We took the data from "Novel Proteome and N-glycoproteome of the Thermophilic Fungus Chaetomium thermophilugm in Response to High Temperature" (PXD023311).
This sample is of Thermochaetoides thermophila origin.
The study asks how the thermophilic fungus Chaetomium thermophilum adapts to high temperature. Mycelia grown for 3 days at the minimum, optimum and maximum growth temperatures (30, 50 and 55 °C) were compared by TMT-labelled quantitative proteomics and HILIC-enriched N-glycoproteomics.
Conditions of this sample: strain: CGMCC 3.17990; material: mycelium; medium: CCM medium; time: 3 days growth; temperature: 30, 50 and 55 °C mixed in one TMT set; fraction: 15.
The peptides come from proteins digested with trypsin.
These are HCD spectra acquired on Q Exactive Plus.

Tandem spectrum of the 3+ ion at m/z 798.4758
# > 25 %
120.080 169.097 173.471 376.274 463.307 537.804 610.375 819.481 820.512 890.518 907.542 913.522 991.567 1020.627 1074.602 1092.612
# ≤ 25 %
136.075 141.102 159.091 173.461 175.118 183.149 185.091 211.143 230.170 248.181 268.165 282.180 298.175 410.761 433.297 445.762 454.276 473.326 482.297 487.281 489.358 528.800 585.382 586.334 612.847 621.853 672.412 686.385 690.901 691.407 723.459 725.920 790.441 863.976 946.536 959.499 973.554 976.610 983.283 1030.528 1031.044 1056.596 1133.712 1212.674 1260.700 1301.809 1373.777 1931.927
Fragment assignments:
ion	m/z
immonium F	120.080
int. PA-CO	141.102
int. PA	169.097
int. PL-CO	183.149
int. SP	185.091
int. PL	211.143
tag ion	230.170
int. PAL	282.180
int. ISP	298.175
y1	376.274
y5^2	410.761
y6-NH3^2	445.762
y6^2	454.276
y2	463.307
int. PALIS	482.297
b3	585.382
y3	610.375
b4	672.412
y4	723.459
b5	819.481
y5	820.512
b6	890.518
y6	907.542
b7-H2O	973.554
b7	991.567
y7	1020.627
b8-H2O	1074.602
b8	1092.612
y8	1133.712
b10	1260.700
y10	1301.809
b11	1373.777
Best candidate: (tmt)-LLESFATTPALISPLFSK(tmt)
Posterior probability: 99%
Mods: a TMT 6/10/11-plex tag on the N-terminus and a TMT 6/10/11-plex tag on K18
Formula: C108[13C]8H187N21[15N]2O30
Calculated mass: 2392.4023 Da
Precursor error: +1.4 ppm
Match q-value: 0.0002
Protein's organism: Chaetomium thermophilum
Order not shown by the fragments: L1-E3, P9-A10